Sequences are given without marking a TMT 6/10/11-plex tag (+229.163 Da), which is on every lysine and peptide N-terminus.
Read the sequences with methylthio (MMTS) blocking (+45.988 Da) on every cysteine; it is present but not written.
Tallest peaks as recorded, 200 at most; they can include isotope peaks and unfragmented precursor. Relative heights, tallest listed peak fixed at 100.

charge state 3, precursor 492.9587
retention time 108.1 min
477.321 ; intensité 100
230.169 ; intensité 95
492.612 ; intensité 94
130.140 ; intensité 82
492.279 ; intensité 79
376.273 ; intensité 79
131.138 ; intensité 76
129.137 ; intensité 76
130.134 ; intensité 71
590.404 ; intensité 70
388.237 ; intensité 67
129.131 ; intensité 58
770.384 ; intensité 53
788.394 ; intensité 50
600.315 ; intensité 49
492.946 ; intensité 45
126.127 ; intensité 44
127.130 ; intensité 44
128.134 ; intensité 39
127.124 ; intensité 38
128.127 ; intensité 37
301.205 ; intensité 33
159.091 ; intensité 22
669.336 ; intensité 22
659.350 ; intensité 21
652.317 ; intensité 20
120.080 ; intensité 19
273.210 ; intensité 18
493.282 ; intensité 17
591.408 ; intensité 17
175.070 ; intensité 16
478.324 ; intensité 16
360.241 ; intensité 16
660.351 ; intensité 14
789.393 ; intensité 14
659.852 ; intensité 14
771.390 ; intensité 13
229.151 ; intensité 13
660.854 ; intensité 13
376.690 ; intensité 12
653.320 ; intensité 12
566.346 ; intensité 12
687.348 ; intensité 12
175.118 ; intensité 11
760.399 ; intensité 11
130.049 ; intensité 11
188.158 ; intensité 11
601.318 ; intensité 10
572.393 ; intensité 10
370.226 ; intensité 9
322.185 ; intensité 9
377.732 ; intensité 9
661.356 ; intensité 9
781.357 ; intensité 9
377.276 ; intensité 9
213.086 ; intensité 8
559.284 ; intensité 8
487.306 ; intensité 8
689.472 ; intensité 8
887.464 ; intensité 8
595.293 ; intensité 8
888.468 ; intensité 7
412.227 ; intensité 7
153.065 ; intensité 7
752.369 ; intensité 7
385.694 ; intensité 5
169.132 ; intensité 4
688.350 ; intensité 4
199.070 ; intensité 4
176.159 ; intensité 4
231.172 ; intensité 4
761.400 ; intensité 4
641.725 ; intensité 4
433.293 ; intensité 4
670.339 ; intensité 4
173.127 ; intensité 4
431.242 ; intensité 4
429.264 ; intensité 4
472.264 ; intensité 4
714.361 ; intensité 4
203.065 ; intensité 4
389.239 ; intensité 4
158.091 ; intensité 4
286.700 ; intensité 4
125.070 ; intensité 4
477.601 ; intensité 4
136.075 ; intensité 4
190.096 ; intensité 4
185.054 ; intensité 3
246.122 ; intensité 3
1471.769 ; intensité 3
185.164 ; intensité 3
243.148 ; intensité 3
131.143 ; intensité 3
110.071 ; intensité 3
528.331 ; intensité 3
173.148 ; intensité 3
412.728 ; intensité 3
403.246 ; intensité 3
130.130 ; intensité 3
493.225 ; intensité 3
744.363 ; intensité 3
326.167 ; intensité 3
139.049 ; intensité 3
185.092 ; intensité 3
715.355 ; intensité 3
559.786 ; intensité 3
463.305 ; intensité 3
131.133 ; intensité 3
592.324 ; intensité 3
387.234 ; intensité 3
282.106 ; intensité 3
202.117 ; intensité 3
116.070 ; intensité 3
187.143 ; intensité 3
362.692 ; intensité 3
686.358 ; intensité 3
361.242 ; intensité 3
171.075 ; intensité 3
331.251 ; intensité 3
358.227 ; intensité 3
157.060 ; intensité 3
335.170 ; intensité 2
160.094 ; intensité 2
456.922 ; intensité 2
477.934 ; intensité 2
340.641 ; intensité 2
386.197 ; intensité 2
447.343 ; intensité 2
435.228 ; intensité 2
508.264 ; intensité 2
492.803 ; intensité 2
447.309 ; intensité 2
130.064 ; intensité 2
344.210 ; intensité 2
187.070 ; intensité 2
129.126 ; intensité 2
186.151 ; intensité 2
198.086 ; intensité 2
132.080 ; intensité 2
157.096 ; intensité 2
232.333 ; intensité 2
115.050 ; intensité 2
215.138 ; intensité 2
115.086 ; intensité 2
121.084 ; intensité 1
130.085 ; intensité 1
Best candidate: ASPDSTVLTK
Match confidence: 0.99
Modified residues: only the fixed ones; Elemental formula: C59[13C]8H115N13[15N]2O21; Calculated monoisotopic mass: 1475.8601 Da; Mass error: -3.9 ppm; Backbone bonds with an ion: 8 of 9; Source protein: Next to BRCA1 gene 1 protein (Nbr1, Q501R9); Organism: Rattus norvegicus; Residues the ladder does not order: P3-D4
Labelled peaks:
477.321,y(2)
230.169,tag ion
130.140,reporter ion
376.273,y(1)
131.138,reporter ion
129.137,reporter ion
130.134,reporter ion
590.404,y(3)
388.237,b(2)
129.131,reporter ion
770.384,b(6)-H2O
788.394,b(6)
600.315,b(4)
126.127,reporter ion
127.130,reporter ion
128.134,reporter ion
127.124,reporter ion
128.127,reporter ion
301.205,b(1)
669.336,b(5)-H2O
659.350,a(5)
273.210,a(1)
591.408,y(3) 13C
175.070,internal-DS-CO
478.324,y(2) 13C
360.241,a(2)
660.351,a(5) 13C
789.393,b(6) 13C
771.390,b(6)-H2O 13C
687.348,b(5)
760.399,a(6)
601.318,b(4) 13C
572.393,y(3)-H2O
370.226,b(2)-H2O
661.356,a(5) 13C2
377.276,y(1) 13C
213.086,internal-PD
689.472,y(4)
887.464,b(7)
888.468,b(7) 13C
688.350,b(5) 13C
231.172,tag ion 13C
761.400,a(6) 13C
670.339,b(5)-H2O 13C
203.065,internal-DS
389.239,b(2) 13C
286.700,y(3)-H2O++
185.054,internal-DS-H2O
131.143,reporter ion
130.130,reporter ion
185.092,internal-SP
131.133,reporter ion
187.143,internal-LT-CO
361.242,a(2) 13C
129.126,reporter ion
157.096,internal-SP-CO
215.138,internal-LT

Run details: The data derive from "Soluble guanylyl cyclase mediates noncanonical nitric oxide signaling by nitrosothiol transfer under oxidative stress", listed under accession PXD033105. Species listed for the study: Mus musculus and Rattus norvegicus. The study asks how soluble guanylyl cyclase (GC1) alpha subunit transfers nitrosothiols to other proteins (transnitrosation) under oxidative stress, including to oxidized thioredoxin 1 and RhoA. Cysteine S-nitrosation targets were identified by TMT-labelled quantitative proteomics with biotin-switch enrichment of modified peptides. Proteins were proteolysed with trypsin. Measurements were performed with Q Exactive HF as the instrument.